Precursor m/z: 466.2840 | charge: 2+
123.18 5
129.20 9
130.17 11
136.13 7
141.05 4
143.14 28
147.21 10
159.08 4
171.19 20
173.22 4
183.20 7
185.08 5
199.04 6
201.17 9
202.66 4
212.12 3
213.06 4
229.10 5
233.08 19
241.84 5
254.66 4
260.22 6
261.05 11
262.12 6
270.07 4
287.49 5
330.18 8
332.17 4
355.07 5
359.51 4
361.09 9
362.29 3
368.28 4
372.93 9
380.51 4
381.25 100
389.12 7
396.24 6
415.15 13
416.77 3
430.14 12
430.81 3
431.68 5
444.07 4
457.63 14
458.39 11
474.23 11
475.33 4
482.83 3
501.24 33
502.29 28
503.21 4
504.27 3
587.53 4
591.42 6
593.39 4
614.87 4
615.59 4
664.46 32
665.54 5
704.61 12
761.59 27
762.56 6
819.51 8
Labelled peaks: 129.20 -> y1-H2O; 130.17 -> y1-NH3; 136.13 -> immonium Y; 143.14 -> a2; 147.21 -> y1; 171.19 -> b2; 260.22 -> y2; 381.25 -> y7++; 430.14 -> y4; 457.63 -> prec-H2O++; 501.24 -> y5; 664.46 -> y6; 665.54 -> y6 13C; 761.59 -> y7; 762.56 -> y7 13C
Proposed peptides:
1. VAPYAGLIK, probability 0.99
Mods: none | Chemical formula: C45H74N10O11 | Theoretical neutral mass: 930.5539 Da | Mass error: -0.4 ppm | Stretches of unproven order: V1-A2, G6-L7

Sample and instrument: Sample organism: Methylorubrum extorquens PA1. The sample: strain: PA1; material: bacterial cells; setting: in planta (Arabidopsis thaliana phyllosphere). Digestion enzyme: trypsin. How were the spectra acquired? On Orbitrap Fusion, using HCD. MS2 resolution: low (0.5 m/z tolerance).